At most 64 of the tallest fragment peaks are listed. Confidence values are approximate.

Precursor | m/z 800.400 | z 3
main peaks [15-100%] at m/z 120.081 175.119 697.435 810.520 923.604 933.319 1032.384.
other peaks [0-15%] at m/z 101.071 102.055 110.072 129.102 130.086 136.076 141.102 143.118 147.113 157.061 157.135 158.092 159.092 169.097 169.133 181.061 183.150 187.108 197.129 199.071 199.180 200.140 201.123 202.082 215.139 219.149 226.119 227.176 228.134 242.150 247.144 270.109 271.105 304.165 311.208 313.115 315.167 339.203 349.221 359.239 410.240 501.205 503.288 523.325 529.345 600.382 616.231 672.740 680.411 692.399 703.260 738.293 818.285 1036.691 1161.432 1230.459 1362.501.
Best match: DRDNDSDDVESNLLLPAGIALR as its M+1 isotope (confidence 90%)
Monoisotopic mass: 2397.1772 Da | Protein match: Myoferlin (MYOF, Q9NZM1) | Observed mass: 2398.178 Da (M+1 peak)
Matched peaks:
175.119  y1
359.239  y3
529.345  y5
600.382  y6
697.435  y7
349.221  y7^2
810.520  y8
923.604  y9
1036.691  y10
501.205  b4
616.231  b5
703.260  b6
818.285  b7
933.319  b8
1032.384  b9
1161.432  b10
1362.501  b12
738.293  b13^2
158.092  y1-17
680.411  y7-17
1230.459  b11-18
141.102  int PA-28
169.097  int PA
199.180  int LL-28
200.140  int NL-28
202.082  int SN
226.119  int PAG
227.176  int LL
228.134  int NL
242.150  int AGI
315.167  int SNL
339.203  int LPAG
410.240  int PAGIA
523.325  int PAGIAL
102.055  immonium E

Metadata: Species sampled: Homo sapiens. Sample conditions: material: primary fibroblasts; treatment: interleukin 1-beta; extract: cytoplasmic fraction; method: Q Exactive, data-dependent, label-free. Proteins were subjected to digestion with trypsin. The fragmentation method was HCD.